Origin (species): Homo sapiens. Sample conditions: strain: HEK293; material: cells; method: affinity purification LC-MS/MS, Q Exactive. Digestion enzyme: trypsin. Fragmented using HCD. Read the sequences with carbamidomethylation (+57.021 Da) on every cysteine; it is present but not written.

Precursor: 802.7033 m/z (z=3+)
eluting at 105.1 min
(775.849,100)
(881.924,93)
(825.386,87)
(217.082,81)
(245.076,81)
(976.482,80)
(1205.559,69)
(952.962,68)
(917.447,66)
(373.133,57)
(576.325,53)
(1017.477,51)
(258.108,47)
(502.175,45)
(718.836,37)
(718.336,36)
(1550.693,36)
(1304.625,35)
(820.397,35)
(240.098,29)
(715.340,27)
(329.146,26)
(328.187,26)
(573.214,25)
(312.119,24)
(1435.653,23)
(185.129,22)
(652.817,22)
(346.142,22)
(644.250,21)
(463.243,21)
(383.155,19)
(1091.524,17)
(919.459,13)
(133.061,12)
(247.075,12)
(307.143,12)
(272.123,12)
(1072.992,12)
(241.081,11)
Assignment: DQ[+0.9840]QEAALVDMVNDGVEDLRCK (0.99)
Modifications: deamidation on Q2; Error: +1.7 ppm; Cleavages seen: 17 of 20; Source protein: Glutathione S-transferase P (GSTP1, P09211); Taxon: Homo sapiens
Fragment matches: y2 at 307.143; y3 at 463.243; y4 at 576.325; y6 at 820.397; y7 at 919.459; y8 at 976.482; y9 at 1091.524; y10 at 1205.559; y11 at 1304.625; y11++ at 652.817; y12 at 1435.653; y12++ at 718.336; y13 at 1550.693; y13++ at 775.849; y14++ at 825.386; y15++ at 881.924; y16++ at 917.447; y17++ at 952.962; y18++ at 1017.477; b2 at 245.076; b3 at 373.133; b4 at 502.175; b5 at 573.214; b6 at 644.250; y19-NH3++ at 1072.992; a2 at 217.082; internal AL at 185.129; internal DM at 247.075; internal Q[+0.9840]Q at 258.108; internal EAA at 272.123; internal LVD at 328.187; internal QEA at 329.146; internal VDM at 346.142; y12++ M+1 at 718.836